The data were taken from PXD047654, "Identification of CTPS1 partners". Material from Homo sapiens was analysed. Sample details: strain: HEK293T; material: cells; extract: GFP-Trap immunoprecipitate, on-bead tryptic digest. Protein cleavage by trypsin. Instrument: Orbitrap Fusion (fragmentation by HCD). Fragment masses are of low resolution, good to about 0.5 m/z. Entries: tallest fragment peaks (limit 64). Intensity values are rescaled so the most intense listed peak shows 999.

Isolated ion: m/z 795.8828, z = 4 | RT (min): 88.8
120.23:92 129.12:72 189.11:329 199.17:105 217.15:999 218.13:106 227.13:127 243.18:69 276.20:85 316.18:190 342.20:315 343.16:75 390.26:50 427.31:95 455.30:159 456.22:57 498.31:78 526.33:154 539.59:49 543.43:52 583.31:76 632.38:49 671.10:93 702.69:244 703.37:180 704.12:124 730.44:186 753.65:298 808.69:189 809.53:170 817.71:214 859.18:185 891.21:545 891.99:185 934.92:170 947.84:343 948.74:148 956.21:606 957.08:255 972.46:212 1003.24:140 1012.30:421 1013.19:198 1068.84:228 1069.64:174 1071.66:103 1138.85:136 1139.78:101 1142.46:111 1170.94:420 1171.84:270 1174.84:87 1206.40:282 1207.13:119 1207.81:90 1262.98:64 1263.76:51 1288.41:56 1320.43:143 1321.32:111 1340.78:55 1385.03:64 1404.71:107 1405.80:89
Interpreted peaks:
276.20,y2 +EK
390.26,y3 +N
1404.71,y12
753.65,y13++ +T
817.71,y14++ +Q
891.21,y15++ +F
947.84,y16++ +L
1068.84,y18++ +IE
1142.46,y19++ +F
1170.94,y20++ +G
1206.40,y21++ +A
1320.43,y23++ +DL
1385.03,y24++ +E
956.21,y25+++ +P
217.15,b2 +SE
316.18,b3 +V
129.12,y1-H2O
199.17,b2-H2O
189.11,a2
1012.30,y17++ or b27+++
120.23,imm(F)
1405.80,y12 13C
Proposed peptide: SEVPEDLAGFIELFQTPSHTKESM(ox)TNEK (99%)
Modifications: oxidation on M24; Molecular formula: C138H214N34O50S; Explained intensity: 51%; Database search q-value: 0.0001; Taxon: Homo sapiens; Observed mass: 3179.502 Da; Residues whose order the peaks leave open: S1-E2, D6-L7, I11-E12, P17-T25, E27-K28